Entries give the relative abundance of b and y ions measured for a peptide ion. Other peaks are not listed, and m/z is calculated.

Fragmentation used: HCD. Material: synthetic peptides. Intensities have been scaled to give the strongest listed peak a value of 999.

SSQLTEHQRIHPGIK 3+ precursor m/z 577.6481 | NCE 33
1180.607   20 = b10; 1085.633   20 = y9; 948.574   20 = y8
911.422   30 = b8; 822.452   90 = y14 2+; 820.515   20 = y7
792.916   30 = b14 2+; 778.936   400 = y13 2+; 714.907   999 = y12 2+
658.365   879 = y11 2+; 607.841   200 = y10 2+; 590.807   20 = b10 2+
551.330   40 = y5; 543.320   260 = y9 2+; 534.265   30 = b9 2+
517.262   20 = b5; 474.791   40 = y8 2+; 416.214   30 = b4
414.271   739 = y4; 410.761   20 = y7 2+; 317.218   40 = y3
303.130   110 = b3; 260.197   60 = y2; 175.071   210 = b2
147.113   180 = y1

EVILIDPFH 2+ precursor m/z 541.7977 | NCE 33
854.477   220 = y7; 741.393   460 = y6; 628.309   430 = y5
515.225   480 = y4; 455.286   70 = b4; 400.198   999 = y3
342.202   180 = b3; 303.145   140 = y2; 229.118   480 = b2
156.077   569 = y1

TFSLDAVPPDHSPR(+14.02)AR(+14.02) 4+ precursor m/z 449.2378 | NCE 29
673.352   90 = y12 2+; 635.304   30 = b6; 615.839   50 = y11 2+
580.320   50 = y10 2+; 564.266   30 = b5; 530.786   999 = y9 2+
482.260   480 = y8 2+; 433.733   80 = y7 2+; 376.220   360 = y6 2+
354.193   410 = y9 3+; 321.842   30 = y8 3+; 249.123   60 = b2
189.135   30 = y1

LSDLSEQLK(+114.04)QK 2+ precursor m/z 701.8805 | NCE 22
1256.648   280 = b10; 1202.638   270 = y9; 1128.589   270 = b9
1087.611   190 = y8; 974.527   999 = y7; 887.495   569 = y6
886.452   220 = b8; 773.368   210 = b7; 758.452   290 = y5
645.338   549 = y10 2+; 630.393   260 = y4; 601.822   509 = y9 2+
544.309   240 = y8 2+; 517.309   480 = y3; 429.234   220 = b4
316.150   609 = b3; 275.171   240 = y2; 147.113   270 = y1

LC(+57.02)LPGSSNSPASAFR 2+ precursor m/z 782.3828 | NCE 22
1389.647   20 = b14; 1290.644   120 = y13; 1242.578   20 = b13
1177.560   999 = y12; 1080.507   50 = y11; 1023.485   30 = y10
936.453   70 = y9; 916.419   40 = b9; 849.421   50 = y8
829.387   30 = b8; 735.378   40 = y7; 725.841   40 = y14 2+
715.344   20 = b7; 648.346   80 = y6; 645.826   549 = y13 2+
628.312   50 = b6; 589.283   939 = y12 2+; 541.280   10 = b5
393.224   10 = y3; 387.206   509 = b3; 322.187   40 = y2
274.122   400 = b2; 175.119   30 = y1